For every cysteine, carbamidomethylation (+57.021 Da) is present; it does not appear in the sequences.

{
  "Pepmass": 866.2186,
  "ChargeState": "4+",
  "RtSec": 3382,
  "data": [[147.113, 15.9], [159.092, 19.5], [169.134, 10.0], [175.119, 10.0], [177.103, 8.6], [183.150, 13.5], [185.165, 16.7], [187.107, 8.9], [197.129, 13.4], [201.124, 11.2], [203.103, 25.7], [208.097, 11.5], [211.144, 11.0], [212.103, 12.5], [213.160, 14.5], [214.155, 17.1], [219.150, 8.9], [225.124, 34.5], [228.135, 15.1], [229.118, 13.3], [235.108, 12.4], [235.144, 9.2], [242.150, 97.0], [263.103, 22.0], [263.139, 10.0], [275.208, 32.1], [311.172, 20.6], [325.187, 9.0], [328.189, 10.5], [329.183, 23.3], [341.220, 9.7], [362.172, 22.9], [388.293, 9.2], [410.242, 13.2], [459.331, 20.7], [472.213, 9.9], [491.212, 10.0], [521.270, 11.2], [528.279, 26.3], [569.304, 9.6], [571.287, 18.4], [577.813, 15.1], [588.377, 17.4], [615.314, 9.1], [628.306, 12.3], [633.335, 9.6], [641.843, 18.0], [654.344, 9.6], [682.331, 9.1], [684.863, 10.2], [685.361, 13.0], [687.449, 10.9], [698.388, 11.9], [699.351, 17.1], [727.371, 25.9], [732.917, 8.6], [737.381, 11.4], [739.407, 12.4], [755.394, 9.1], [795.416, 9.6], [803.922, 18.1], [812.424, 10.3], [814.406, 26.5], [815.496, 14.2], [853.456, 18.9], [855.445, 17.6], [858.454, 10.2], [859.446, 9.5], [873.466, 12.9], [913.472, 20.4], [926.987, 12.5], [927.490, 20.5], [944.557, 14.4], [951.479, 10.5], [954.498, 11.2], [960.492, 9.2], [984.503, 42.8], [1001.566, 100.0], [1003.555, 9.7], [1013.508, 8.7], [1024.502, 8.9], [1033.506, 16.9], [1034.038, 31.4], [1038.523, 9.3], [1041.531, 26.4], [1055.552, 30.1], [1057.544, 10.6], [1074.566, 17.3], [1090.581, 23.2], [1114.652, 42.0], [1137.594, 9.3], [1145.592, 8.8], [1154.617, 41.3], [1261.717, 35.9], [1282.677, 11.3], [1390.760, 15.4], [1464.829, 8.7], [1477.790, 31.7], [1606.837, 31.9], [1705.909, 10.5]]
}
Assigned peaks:
y1: 147.113
y2: 275.208
y3: 388.293
y4: 459.331
y5: 588.377
y7: 815.496
y9: 1001.566
y10: 1114.652
y11: 1261.717
y12: 1390.760
y13: 1477.790
y13²⁺: 739.407
y14: 1606.837
y14²⁺: 803.922
y15: 1705.909
y15²⁺: 853.456
y15³⁺: 569.304
y16²⁺: 926.987
y17²⁺: 984.503
y18²⁺: 1034.038
y19²⁺: 1090.581
b2: 242.150
b3: 329.183
b10: 1055.552
b10²⁺: 528.279
b11: 1154.617
b11²⁺: 577.813
b12: 1282.677
b12²⁺: 641.843
b13²⁺: 698.388
b2-NH3: 225.124
b3-H2O: 311.172
b4-H2O: 410.242
b10-NH3: 1038.523
b11-NH3: 1137.594
b12-NH3²⁺: 633.335
a2: 214.155
int(LV-CO): 185.165
int(SV): 187.107
int(VE-CO): 201.124
int(LV): 213.160
int(VQ): 228.135
int(VE): 229.118
int(DF-CO): 235.108
int(DF): 263.103
int(LVD): 328.189
int(VQL): 341.220
int(VDF): 362.172
int(KNND): 472.213
int(DFVE): 491.212
y16²⁺ M+1: 927.490
Possible sequences: {"LQSVGVKNNDVQLVDFVESEFLGEQVEAIKK": 0.90}
PTMs: none | Molecular formula: C154H249N39O51 | Mass error: +10.5 ppm | Explained intensity: 64% | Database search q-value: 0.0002 | Residues whose order the peaks leave open: L1-Q2, V4-D10, G23-E24, Q25-V26

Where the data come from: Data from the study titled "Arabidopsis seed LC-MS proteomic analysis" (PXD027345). This sample is of Arabidopsis thaliana origin. The study follows total protein levels in Arabidopsis seeds at five physiological stages of germination: dry seed and 6, 26, 48 and 72 hours after imbibition, each in three biological replicates. The proteome was compared with total and polysome-associated mRNA from the same extracts to test whether changes in polysome association precede changes in protein abundance. Experimental condition: strain: Columbia-0; material: germinating seeds; genotype: wild type; extract: total protein, chloroform/methanol precipitation, tryptic digest. Cleaved with trypsin. Mass spectrometer Q Exactive HF, fragmentation HCD.